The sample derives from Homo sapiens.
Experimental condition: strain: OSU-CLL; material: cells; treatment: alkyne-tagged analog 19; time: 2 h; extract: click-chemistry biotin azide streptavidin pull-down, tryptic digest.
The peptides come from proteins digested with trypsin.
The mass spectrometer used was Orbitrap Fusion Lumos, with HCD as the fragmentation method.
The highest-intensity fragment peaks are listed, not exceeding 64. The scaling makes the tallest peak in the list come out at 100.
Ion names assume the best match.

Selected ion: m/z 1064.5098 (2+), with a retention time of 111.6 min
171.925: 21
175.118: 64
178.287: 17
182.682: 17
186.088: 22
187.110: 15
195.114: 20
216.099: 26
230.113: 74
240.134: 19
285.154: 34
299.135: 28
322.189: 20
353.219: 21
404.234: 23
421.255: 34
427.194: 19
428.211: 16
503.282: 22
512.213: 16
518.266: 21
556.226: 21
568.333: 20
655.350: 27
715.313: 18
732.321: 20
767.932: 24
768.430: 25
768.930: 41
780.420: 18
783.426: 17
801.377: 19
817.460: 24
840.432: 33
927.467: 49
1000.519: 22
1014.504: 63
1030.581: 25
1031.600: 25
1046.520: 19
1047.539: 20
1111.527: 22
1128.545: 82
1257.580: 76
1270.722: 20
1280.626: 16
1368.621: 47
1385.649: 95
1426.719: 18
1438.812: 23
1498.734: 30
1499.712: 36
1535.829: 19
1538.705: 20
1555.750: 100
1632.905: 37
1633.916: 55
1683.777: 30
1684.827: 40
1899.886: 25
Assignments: y1 = 175.118 | y3 = 421.255 | y4 = 568.333 | y5 = 655.350 | y6 = 783.426 | y7 = 840.432 | y8 = 927.467 | y9 = 1014.504 | y10 = 1128.545 | y11 = 1257.580 | y12 = 1385.649 | y13 = 1498.734 | y14 = 1555.750 | y15 = 1683.777 | b2 = 230.113 | y3-17 = 404.234 | y10-17 = 1111.527 | y12-17 = 1368.621 | y14-17 = 1538.705 | b3-18 = 299.135 | b4-18 = 427.194 | b5-17 = 556.226 | internal-QG = 186.088 | internal-QS = 216.099 | internal-GLQE = 428.211
Peptide candidates: {"TQSQQGLQENSSGQSFFVR": "99%"}
Mods: none; Bond coverage: 15 of 18; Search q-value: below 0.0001; Protein match: B-cell receptor CD22 (CD22, P20273); Taxon: Homo sapiens; Observed mass: 2127.005 Da; Order taken from the database: T1-Q2, S3-Q4, F17-V18